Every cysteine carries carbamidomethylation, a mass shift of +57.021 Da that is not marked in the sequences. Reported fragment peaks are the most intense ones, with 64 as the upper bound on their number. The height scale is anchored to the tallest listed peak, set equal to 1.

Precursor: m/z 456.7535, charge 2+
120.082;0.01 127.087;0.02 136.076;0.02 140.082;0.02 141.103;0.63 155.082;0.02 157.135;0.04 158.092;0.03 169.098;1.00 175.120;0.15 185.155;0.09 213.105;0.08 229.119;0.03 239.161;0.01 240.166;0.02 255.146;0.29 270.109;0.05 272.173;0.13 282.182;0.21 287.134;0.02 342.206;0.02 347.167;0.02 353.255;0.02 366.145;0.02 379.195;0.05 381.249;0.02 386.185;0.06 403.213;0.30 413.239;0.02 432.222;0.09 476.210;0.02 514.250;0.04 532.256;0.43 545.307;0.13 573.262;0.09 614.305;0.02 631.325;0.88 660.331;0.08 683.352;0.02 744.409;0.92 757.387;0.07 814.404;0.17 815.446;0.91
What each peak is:
169.098,b2
744.409,y6
815.446,y7
631.325,y5
141.103,a2
532.256,y4
403.213,y3
255.146,y2-NH3
282.182,b3
175.120,y1
272.173,y2
386.185,y3-NH3
514.250,y4-H2O
158.092,y1-NH3
229.119,internal-VE
342.206,internal-IVE
614.305,y5-NH3
353.255,a4
381.249,b4
413.239,internal-AIVE
Shortlist:
1. PAIVEMPR | high, 99%
Mods: none | Elemental formula: C40H69N11O11S | Calculated mass: 911.4899 Da | Intensity explained: 84% | Cleavages seen: 7 of 7 | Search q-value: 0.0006 | From protein: aldehyde dehydrogenase (NAD(+)) (BruAb2_0325, Q579C7) | Location: 381-388 | Protein's organism: Brucella abortus

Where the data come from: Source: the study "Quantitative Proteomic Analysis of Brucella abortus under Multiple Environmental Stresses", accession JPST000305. The origin of the sample is Brucella abortus. The sample: strain: 104-M; material: cells. The peptides result from digestion with trypsin. Spectrometer: Q Exactive.